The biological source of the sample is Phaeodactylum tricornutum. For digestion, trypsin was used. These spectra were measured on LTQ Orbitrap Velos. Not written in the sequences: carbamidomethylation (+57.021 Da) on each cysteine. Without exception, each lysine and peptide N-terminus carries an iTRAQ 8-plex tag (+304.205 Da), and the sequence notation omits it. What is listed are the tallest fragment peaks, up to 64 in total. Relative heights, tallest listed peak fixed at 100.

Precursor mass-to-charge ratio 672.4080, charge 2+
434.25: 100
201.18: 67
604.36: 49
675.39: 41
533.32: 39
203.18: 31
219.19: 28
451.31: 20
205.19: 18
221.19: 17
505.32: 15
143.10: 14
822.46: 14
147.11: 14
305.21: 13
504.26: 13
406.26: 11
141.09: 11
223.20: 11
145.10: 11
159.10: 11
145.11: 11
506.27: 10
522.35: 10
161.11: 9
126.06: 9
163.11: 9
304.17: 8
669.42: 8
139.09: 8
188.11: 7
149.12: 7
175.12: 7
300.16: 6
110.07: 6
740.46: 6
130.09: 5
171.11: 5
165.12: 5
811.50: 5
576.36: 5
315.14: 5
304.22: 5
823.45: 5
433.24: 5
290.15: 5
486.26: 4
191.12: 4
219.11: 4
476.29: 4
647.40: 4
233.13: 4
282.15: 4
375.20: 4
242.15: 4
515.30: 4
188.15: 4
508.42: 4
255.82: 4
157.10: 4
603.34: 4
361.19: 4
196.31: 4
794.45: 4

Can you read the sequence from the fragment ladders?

The precursor at m/z 672.4080, charge 2+, has a neutral mass of 1342.801 Da.

y series read C-terminus first; origin at water plus a proton (19.018):
y1 451.31: +432.29 = K(+304.21)
y2 522.35: +71.04 = A
y3 669.42: +147.07 = F
y4 740.46: +71.04 = A
y5 811.50: +71.04 = A
Difference between MH+ and the last y ion: 532.31 = a gap that could be D + L/I, or E + V, or M + P, or N + N, after taking off the terminal +304.21

b series | from N-terminus | start H+ (1.007):
b1 434.25: +433.24 = E with the terminal +304.21
b2 533.32: +99.07 = V
b3 604.36: +71.04 = A
b4 675.39: +71.03 = A
b5 822.46: +147.07 = F
Beyond the last b ion, up to the whole peptide (MH+, less water): 503.34 = a gap that could be A + K(+304.21)

The peptide in the match is EVAAFAK, at 1342.807 Da by calculation.

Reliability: very strong, 99%
Fragment ions:
434.25: b1
604.36: b3
675.39: b4
533.32: b2
451.31: y1
505.32: a2
822.46: b5
406.26: y5^2
522.35: y2
669.42: y3
740.46: y4
171.11: internal VA
811.50: y5
576.36: a3
191.12: internal AF-CO
219.11: internal AF
647.40: a4
242.15: internal VAA
515.30: b2-H2O